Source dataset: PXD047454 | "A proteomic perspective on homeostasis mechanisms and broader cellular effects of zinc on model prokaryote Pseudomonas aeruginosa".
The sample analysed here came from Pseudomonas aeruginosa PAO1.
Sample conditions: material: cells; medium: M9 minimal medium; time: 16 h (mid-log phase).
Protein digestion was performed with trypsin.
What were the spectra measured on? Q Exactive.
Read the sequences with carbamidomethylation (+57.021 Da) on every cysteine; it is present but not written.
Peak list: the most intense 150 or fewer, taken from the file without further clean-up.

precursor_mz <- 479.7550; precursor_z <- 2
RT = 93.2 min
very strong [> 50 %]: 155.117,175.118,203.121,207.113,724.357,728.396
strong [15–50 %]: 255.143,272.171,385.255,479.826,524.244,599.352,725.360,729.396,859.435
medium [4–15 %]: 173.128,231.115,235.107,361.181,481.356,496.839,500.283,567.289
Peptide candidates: {"VMEVDIPR": "99%"}
Elemental formula: C41H71N11O13S | Calculated mass: 957.4954 Da | Bonds covered: 7 of 7 | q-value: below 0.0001 | From protein: S1 motif domain-containing protein (PA5201, Q9HTY8) | Position in protein: 709-716 | Observed mass: 957.495 Da
Peak assignments:
175.118  y_1+
203.121  a_2+
231.115  b_2+
255.143  y_2-NH3+
272.171  y_2+
385.255  y_3+
500.283  y_4+
599.352  y_5+
728.396  y_6+
729.396  y_6+ isotope
859.435  y_7+